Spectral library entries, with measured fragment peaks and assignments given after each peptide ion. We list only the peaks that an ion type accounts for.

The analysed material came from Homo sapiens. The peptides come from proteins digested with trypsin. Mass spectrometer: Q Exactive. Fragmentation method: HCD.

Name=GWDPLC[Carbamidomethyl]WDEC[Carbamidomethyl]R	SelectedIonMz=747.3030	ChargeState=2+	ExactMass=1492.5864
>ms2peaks
mz[159.092]=23 (immonium W)
mz[183.149]=24 (internal PL-CO)
mz[211.144]=14 (internal PL)
mz[216.113]=30 (a2)
mz[244.108]=56 (b2)
mz[335.148]=14 (y2)
mz[359.134]=29 (b3)
mz[371.175]=10 (internal PLC[Carbamidomethyl])
mz[456.188]=9 (b4)
mz[464.192]=16 (y3)
mz[568.237]=81 (y8 2+)
mz[579.218]=19 (y4)
mz[625.750]=13 (y9 2+)
mz[765.297]=44 (y5)
mz[925.328]=64 (y6)
mz[1038.409]=21 (y7)
mz[1135.465]=100 (y8)
mz[1250.489]=33 (y9)
Match confidence: high

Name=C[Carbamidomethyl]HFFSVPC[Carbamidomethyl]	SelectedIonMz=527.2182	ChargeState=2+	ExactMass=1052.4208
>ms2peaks
mz[110.072]=7 (immonium H)
mz[120.081]=13 (immonium F)
mz[179.049]=19 (y1)
mz[258.091]=3 (y2-H2O)
mz[276.101]=100 (y2)
mz[298.096]=13 (b2)
mz[445.171]=10 (b3)
mz[592.232]=6 (b4)
mz[661.256]=9 (b5-H2O)
mz[679.270]=6 (b5)
mz[760.320]=19 (b6-H2O)
mz[778.327]=9 (b6)
Match confidence: high

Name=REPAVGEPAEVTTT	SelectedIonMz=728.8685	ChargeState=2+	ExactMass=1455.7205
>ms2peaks
mz[203.102]=72 (y2-H2O)
mz[221.112]=49 (y2)
mz[286.138]=43 (internal VGE)
mz[298.139]=37 (internal EPA)
mz[322.160]=18 (y3)
mz[454.233]=23 (b4)
mz[518.757]=42 (b10 2+)
mz[553.308]=26 (b5)
mz[568.287]=22 (b11 2+)
mz[609.811]=30 (b12-H2O 2+)
mz[618.812]=23 (b12 2+)
mz[660.336]=35 (b13-H2O 2+)
mz[739.370]=100 (b7)
mz[907.456]=24 (b9)
mz[1036.506]=90 (b10)
mz[1135.571]=70 (b11)
mz[1236.615]=40 (b12)
Match confidence: high